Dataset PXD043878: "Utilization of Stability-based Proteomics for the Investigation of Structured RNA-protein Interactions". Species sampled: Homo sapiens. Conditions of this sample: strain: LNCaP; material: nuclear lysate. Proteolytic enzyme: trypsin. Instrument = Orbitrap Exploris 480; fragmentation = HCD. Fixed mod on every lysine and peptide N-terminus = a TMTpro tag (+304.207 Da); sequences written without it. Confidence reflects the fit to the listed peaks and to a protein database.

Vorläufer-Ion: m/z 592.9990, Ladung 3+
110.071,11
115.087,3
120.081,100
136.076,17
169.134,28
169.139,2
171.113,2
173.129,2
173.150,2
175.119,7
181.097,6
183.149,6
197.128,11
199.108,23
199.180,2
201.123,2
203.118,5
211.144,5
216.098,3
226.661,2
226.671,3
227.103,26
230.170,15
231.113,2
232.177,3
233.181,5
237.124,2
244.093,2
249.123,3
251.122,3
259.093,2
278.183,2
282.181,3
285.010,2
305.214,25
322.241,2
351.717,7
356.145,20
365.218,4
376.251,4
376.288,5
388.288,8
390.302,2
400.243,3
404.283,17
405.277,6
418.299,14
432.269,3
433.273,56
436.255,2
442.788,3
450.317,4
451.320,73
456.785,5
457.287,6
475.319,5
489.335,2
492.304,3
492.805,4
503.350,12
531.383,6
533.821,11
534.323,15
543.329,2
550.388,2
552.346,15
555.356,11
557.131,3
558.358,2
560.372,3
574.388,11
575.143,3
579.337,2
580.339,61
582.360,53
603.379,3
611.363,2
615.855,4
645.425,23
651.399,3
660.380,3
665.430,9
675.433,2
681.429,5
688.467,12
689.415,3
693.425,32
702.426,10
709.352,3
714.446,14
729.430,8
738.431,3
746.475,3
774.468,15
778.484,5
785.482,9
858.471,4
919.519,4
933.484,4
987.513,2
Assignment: QFLPEEFMK, probability 99%
PTMs: only the fixed ones
Molecular formula: C71[13C]14H131N13[15N]4O21S
Theoretical neutral mass: 1775.9777 Da
Mass error: -1.4 ppm
From protein: Protein DENND6A (DENND6A, Q8IWF6)
Observed mass: 1775.975 Da
Order taken from the database: none
Explained peaks: imm F = 120.081, int(LP-CO) = 183.149, int(PE-CO) = 199.108, int(LP) = 211.144, int(PE) = 227.103, int(EE) = 259.093, intact tag = 305.214, int(PEE) = 356.145, y3++ = 365.218, a1 = 405.277, b1 = 433.273, y1 = 451.320, a2 = 552.346, b2 = 580.339, y2 = 582.360, a3 = 665.430, b3 = 693.425, y3 = 729.430, y4 = 858.471, b5 = 919.519, y5 = 987.513